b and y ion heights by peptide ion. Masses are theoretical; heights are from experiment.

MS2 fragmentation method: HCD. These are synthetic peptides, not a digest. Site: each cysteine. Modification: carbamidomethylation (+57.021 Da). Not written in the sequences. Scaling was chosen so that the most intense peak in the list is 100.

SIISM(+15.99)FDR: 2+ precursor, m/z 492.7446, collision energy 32
> mz 175.119 abund 24.4 "y1"
> mz 201.123 abund 70.0 "b2"
> mz 290.146 abund 3.3 "y2"
> mz 292.628 abund 2.2 "y4^2"
> mz 314.207 abund 3.3 "b3"
> mz 336.145 abund 5.6 "y5^2"
> mz 392.687 abund 5.6 "y6^2"
> mz 437.214 abund 14.4 "y3"
> mz 584.250 abund 17.8 "y4"
> mz 671.282 abund 100.0 "y5"
> mz 784.366 abund 86.7 "y6"

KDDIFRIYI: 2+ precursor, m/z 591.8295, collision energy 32
> mz 132.102 abund 12.2 "y1"
> mz 244.129 abund 25.6 "b2"
> mz 295.165 abund 24.4 "y2"
> mz 359.156 abund 25.6 "b3"
> mz 388.208 abund 15.6 "b6^2"
> mz 408.249 abund 1.1 "y3"
> mz 444.751 abund 10.0 "b7^2"
> mz 472.240 abund 6.7 "b4"
> mz 526.282 abund 32.2 "b8^2"
> mz 564.350 abund 15.6 "y4"
> mz 619.309 abund 2.2 "b5"
> mz 711.419 abund 51.1 "y5"
> mz 775.410 abund 7.8 "b6"
> mz 824.503 abund 38.9 "y6"
> mz 888.494 abund 6.7 "b7"
> mz 939.530 abund 56.6 "y7"
> mz 1051.557 abund 4.4 "b8"
> mz 1054.557 abund 100.0 "y8"

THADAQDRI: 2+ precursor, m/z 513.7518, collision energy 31
> mz 239.114 abund 65.0 "b2"
> mz 288.203 abund 9.0 "y2"
> mz 310.151 abund 12.0 "b3"
> mz 403.230 abund 1.0 "y3"
> mz 425.178 abund 3.0 "b4"
> mz 448.204 abund 3.0 "b8^2"
> mz 463.228 abund 40.0 "y8^2"
> mz 496.215 abund 2.0 "b5"
> mz 531.289 abund 3.0 "y4"
> mz 602.326 abund 28.0 "y5"
> mz 717.353 abund 31.0 "y6"
> mz 739.301 abund 1.0 "b7"
> mz 788.390 abund 100.0 "y7"

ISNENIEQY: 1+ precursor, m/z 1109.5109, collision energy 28
> mz 182.081 abund 4.0 "y1"
> mz 201.123 abund 2.0 "b2"
> mz 310.140 abund 14.0 "y2"
> mz 315.166 abund 7.0 "b3"
> mz 439.182 abund 8.0 "y3"
> mz 444.209 abund 24.0 "b4"
> mz 552.266 abund 3.0 "y4"
> mz 558.252 abund 100.0 "b5"
> mz 666.309 abund 4.0 "y5"
> mz 671.336 abund 69.0 "b6"
> mz 795.352 abund 1.0 "y6"
> mz 800.378 abund 22.0 "b7"
> mz 909.395 abund 1.0 "y7"
> mz 928.437 abund 13.0 "b8"

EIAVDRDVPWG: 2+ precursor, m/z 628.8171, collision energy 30
> mz 243.134 abund 23.0 "b2"
> mz 262.119 abund 20.0 "y2"
> mz 314.171 abund 9.0 "b3"
> mz 359.171 abund 100.0 "y3"
> mz 449.735 abund 3.0 "b8^2"
> mz 458.240 abund 7.0 "y4"
> mz 498.261 abund 6.0 "b9^2"
> mz 684.367 abund 1.0 "b6"
> mz 729.368 abund 4.0 "y6"
> mz 799.394 abund 28.0 "b7"
> mz 844.395 abund 23.0 "y7"
> mz 898.463 abund 83.0 "b8"
> mz 943.463 abund 22.0 "y8"
> mz 1014.500 abund 63.0 "y9"

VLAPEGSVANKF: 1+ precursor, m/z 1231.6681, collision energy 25
> mz 479.261 abund 12.0 "y4"
> mz 578.330 abund 14.0 "y5"
> mz 654.346 abund 10.0 "b7"
> mz 665.362 abund 9.0 "y6"
> mz 722.383 abund 26.0 "y7"
> mz 753.414 abund 27.0 "b8"
> mz 824.451 abund 26.0 "b9"
> mz 938.494 abund 19.0 "b10"
> mz 948.479 abund 100.0 "y9"
> mz 1019.516 abund 47.0 "y10"
> mz 1066.589 abund 29.0 "b11"

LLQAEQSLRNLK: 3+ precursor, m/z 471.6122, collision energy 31
> mz 147.113 abund 13.0 "y1"
> mz 227.175 abund 23.2 "b2"
> mz 260.197 abund 4.3 "y2"
> mz 355.234 abund 2.9 "b3"
> mz 365.732 abund 2.9 "y6^2"
> mz 374.240 abund 2.9 "y3"
> mz 429.761 abund 11.6 "y7^2"
> mz 494.283 abund 15.9 "y8^2"
> mz 529.801 abund 66.7 "y9^2"
> mz 577.320 abund 5.8 "b10^2"
> mz 593.831 abund 100.0 "y10^2"
> mz 633.862 abund 1.4 "b11^2"
> mz 643.425 abund 5.8 "y5"
> mz 650.373 abund 47.8 "y11^2"
> mz 683.372 abund 1.4 "b6"
> mz 730.457 abund 23.2 "y6"
> mz 858.516 abund 17.4 "y7"
> mz 987.558 abund 15.9 "y8"
> mz 1058.595 abund 14.5 "y9"

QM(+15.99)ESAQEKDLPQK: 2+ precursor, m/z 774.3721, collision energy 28
> mz 147.113 abund 9.1 "y1"
> mz 275.171 abund 9.1 "y2"
> mz 276.101 abund 12.1 "b2"
> mz 372.224 abund 100.0 "y3"
> mz 405.144 abund 9.1 "b3"
> mz 485.308 abund 57.6 "y4"
> mz 563.213 abund 3.0 "b5"
> mz 572.304 abund 9.1 "y10^2"
> mz 600.335 abund 15.1 "y5"
> mz 636.825 abund 6.1 "y11^2"
> mz 701.319 abund 9.1 "b12^2"
> mz 710.343 abund 12.1 "y12^2"
> mz 728.430 abund 12.1 "y6"
> mz 820.314 abund 3.0 "b7"
> mz 857.473 abund 18.2 "y7"
> mz 985.531 abund 15.1 "y8"
> mz 1056.568 abund 15.1 "y9"
> mz 1063.436 abund 18.2 "b9"
> mz 1143.600 abund 15.1 "y10"
> mz 1176.520 abund 27.3 "b10"
> mz 1272.643 abund 21.2 "y11"

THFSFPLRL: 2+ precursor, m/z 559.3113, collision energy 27
> mz 239.114 abund 72.0 "b2"
> mz 386.182 abund 22.0 "b3"
> mz 473.214 abund 4.0 "b4"
> mz 493.764 abund 3.0 "b8^2"
> mz 498.340 abund 12.0 "y4"
> mz 508.787 abund 26.0 "y8^2"
> mz 620.283 abund 2.0 "b5"
> mz 645.408 abund 9.0 "y5"
> mz 732.440 abund 41.0 "y6"
> mz 879.509 abund 100.0 "y7"

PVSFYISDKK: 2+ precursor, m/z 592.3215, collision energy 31
> mz 147.113 abund 15.0 "y1"
> mz 197.128 abund 36.0 "b2"
> mz 275.208 abund 19.0 "y2"
> mz 284.160 abund 13.0 "b3"
> mz 390.235 abund 3.0 "y3"
> mz 431.229 abund 3.0 "b4"
> mz 477.267 abund 10.0 "y4"
> mz 494.261 abund 3.0 "y8^2"
> mz 543.795 abund 3.0 "y9^2"
> mz 590.351 abund 10.0 "y5"
> mz 594.292 abund 6.0 "b5"
> mz 707.376 abund 1.0 "b6"
> mz 753.414 abund 17.0 "y6"
> mz 900.483 abund 14.0 "y7"
> mz 909.435 abund 4.0 "b8"
> mz 987.515 abund 100.0 "y8"
> mz 1086.583 abund 19.0 "y9"

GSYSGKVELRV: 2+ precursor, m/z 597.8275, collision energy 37
> mz 118.086 abund 4.0 "y1"
> mz 145.061 abund 8.0 "b2"
> mz 308.124 abund 8.0 "b3"
> mz 387.271 abund 43.0 "y3"
> mz 395.156 abund 4.0 "b4"
> mz 400.753 abund 5.0 "y7^2"
> mz 444.269 abund 17.0 "y8^2"
> mz 516.314 abund 58.0 "y4"
> mz 525.801 abund 9.0 "y9^2"
> mz 539.288 abund 5.0 "b10^2"
> mz 569.317 abund 5.0 "y10^2"
> mz 615.382 abund 68.0 "y5"
> mz 743.477 abund 23.0 "y6"
> mz 800.499 abund 77.0 "y7"
> mz 887.531 abund 100.0 "y8"
> mz 1050.594 abund 16.0 "y9"

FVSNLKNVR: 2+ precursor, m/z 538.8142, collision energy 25
> mz 175.119 abund 11.0 "y1"
> mz 247.144 abund 34.0 "b2"
> mz 274.187 abund 2.0 "y2"
> mz 334.176 abund 5.0 "b3"
> mz 372.230 abund 6.0 "y6^2"
> mz 388.230 abund 12.0 "y3"
> mz 415.746 abund 100.0 "y7^2"
> mz 448.219 abund 4.0 "b4"
> mz 465.280 abund 30.0 "y8^2"
> mz 516.325 abund 24.0 "y4"
> mz 561.303 abund 7.0 "b5"
> mz 629.409 abund 12.0 "y5"
> mz 689.398 abund 1.0 "b6"
> mz 743.452 abund 11.0 "y6"
> mz 830.484 abund 84.0 "y7"
> mz 902.509 abund 2.0 "b8"
> mz 929.553 abund 4.0 "y8"